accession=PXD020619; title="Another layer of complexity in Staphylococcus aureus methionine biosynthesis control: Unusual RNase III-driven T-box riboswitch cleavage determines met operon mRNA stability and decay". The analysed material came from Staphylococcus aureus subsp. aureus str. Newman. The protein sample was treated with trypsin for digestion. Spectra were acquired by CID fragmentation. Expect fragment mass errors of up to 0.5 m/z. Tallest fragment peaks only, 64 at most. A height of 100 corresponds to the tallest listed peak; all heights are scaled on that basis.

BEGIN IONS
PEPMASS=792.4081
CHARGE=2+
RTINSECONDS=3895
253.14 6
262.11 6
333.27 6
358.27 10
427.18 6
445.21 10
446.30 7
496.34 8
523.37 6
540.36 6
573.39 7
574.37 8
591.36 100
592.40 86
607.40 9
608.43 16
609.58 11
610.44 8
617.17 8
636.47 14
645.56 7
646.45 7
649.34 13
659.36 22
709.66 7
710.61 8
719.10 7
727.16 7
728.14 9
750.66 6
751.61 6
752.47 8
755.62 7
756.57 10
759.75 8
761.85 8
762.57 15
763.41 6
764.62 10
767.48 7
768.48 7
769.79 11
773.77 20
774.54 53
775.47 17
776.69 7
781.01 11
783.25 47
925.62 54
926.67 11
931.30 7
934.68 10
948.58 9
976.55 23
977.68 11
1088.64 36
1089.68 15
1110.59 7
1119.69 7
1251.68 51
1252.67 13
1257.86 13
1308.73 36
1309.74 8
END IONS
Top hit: [+57.0215]-IRPVISSDYYGKE [60%] or another sequence or form [40%]
Observed mass: 1582.802 Da
Ions assigned: 333.27 -> y3, 496.34 -> y4, 659.36 -> y5, 774.54 -> y6, 948.58 -> y8, 523.37 -> b4, 636.47 -> b5, 925.62 -> b8, 1088.64 -> b9, 1251.68 -> b10, 1308.73 -> b11, 608.43 -> a5, 783.25 -> precursor-H2O^2, 775.47 -> y6+i, 926.67 -> b8+i, 1089.68 -> b9+i, 1252.67 -> b10+i, 1309.74 -> b11+i